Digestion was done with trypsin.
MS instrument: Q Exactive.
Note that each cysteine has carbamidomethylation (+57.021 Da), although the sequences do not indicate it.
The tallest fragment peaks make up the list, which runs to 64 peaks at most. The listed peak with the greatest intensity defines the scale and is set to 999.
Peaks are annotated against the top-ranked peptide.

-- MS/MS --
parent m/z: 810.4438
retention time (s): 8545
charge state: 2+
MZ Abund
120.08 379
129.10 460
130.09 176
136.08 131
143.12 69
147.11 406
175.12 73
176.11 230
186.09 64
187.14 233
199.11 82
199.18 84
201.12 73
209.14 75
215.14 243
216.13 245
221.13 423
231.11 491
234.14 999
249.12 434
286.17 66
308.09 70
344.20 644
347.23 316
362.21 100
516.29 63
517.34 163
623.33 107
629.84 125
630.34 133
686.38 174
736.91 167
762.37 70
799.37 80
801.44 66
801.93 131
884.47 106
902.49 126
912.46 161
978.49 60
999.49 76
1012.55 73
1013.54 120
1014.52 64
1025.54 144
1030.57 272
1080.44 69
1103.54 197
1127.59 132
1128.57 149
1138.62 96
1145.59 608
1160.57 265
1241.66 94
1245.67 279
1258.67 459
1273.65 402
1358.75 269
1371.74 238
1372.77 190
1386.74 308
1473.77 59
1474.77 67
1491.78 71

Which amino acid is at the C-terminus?
Residue: lysine (K).

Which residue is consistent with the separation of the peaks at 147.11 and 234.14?
Observed 87.03, residue mass 87.03, matched to serine (S).

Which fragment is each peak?
y1 +K	147.11
y2 +S	234.14
y3 +I	347.23
y5 +GI	517.34
y9	1030.57
y10 +D	1145.59
y11 +I	1258.67
y11^2+	629.84
y12 +I	1371.74
y12^2+	686.38
y13^2+ +T	736.91
b2 +FT	249.12
b3 +I	362.21
b9	1103.54
b10 +G	1160.57
b11 +I	1273.65
b12 +I	1386.74
b13 +S	1473.77
y1-H2O	129.10
y1-NH3	130.09
y2-H2O	216.13
y9-H2O	1012.55
y9-NH3	1013.54
y10-H2O	1127.59
y10-NH3	1128.57
b2-H2O	231.11
b3-H2O	344.20
a2	221.13
a12	1358.75
prec-H2O^2+	801.44
prec-NH3^2+	801.93
int TI-CO	187.14
int IS	201.12
int TI	215.14
imm F	120.08
y11^2+ M+1	630.34
b13 M+1	1474.77

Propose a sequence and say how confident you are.
#1 FTIIDQNRDGIISK | 0.99

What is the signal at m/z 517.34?
m/z: 517.34 | Ion: y5 | Description: the last 5 residues (GIISK), charge 1+